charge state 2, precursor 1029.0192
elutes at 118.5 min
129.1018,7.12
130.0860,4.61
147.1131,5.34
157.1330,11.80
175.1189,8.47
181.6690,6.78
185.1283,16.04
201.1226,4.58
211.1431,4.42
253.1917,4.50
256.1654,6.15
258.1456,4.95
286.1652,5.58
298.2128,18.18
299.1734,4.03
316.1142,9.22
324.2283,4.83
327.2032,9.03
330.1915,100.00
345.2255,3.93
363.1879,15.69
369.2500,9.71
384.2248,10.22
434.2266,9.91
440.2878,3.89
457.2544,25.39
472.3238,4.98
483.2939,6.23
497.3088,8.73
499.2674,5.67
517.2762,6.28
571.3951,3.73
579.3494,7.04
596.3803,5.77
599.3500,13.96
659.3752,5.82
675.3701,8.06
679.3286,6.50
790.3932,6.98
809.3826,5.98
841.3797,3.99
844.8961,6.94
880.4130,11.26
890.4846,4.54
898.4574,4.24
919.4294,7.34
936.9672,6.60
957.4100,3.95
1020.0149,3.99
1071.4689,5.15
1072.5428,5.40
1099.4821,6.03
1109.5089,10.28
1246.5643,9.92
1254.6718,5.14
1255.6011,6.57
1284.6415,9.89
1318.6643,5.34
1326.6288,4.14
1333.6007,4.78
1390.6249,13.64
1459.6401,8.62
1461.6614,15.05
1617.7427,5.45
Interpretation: ALIAAGVAGSHW(kyn)EDQLASEK, probable
Modifications: oxidation to kynurenine on W12 | Explained intensity: 43% | Backbone bonds with an ion: 16 of 19 | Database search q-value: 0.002 | Source protein: Isocitrate lyase (icl, P9WKK7) | Location: 170-189 | Protein's organism: Mycobacterium tuberculosis | Precursor neutral mass: 2056.024 Da | Residues the ladder does not order: A1-L2, Q15-L16, S18-E19
Peak annotations: 147.1131: y1 | 363.1879: y3 | 434.2266: y4 | 675.3701: y6 | 790.3932: y7 | 919.4294: y8 | 1109.5089: y9 | 1246.5643: y10 | 1333.6007: y11 | 1390.6249: y12 | 1461.6614: y13 | 1617.7427: y15 | 809.3826: y15^2 | 844.8961: y16^2 | 880.4130: y17^2 | 936.9672: y18^2 | 185.1283: b2 | 298.2128: b3 | 369.2500: b4 | 440.2878: b5 | 497.3088: b6 | 596.3803: b7 | 129.1018: y1-H2O | 130.0860: y1-NH3 | 258.1456: y2-H2O | 157.1330: a2 | 1020.0149: p-H2O^2 | 256.1654: int(IAA) | 299.1734: int(AAGV)

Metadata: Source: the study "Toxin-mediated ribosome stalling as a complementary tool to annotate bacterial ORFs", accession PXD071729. Material from Mycobacterium tuberculosis H37Rv was analysed. Protein digestion was performed with trypsin. Instrument = Orbitrap Eclipse.